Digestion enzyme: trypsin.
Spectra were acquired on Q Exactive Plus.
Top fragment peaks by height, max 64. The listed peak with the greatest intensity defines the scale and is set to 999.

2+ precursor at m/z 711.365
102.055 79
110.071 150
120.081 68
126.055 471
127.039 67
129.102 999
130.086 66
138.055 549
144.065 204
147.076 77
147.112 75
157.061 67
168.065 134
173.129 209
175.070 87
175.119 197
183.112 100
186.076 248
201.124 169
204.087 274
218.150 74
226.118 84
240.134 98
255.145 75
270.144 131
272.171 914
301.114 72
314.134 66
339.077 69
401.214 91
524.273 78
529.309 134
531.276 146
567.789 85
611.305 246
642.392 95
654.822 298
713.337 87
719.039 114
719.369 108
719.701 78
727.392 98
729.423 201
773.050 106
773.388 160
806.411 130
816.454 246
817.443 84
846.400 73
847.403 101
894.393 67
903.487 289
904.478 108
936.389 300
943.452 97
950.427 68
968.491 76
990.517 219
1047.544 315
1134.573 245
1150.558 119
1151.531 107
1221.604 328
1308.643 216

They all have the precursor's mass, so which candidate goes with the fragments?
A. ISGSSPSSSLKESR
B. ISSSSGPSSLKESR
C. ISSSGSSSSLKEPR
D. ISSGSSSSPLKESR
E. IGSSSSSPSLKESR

Candidate C.

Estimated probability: 0.99
Ion assignments: 175.12 (y1); 272.17 (y2); 401.21 (y3); 529.31 (y4); 642.39 (y5); 729.42 (y6); 816.45 (y7); 903.49 (y8); 990.52 (y9); 1047.54 (y10); 524.27 (y10++); 1134.57 (y11); 567.79 (y11++); 1221.60 (y12); 611.31 (y12++); 1308.64 (y13); 654.82 (y13++); 201.12 (b2); 1150.56 (b12); 255.15 (y2-NH3); 183.11 (b2-H2O); 270.14 (b3-H2O); 173.13 (a2); 147.08 (internal-SS-CO); 157.06 (internal-SS-H2O); 175.07 (internal-SS); 102.06 (imm(E))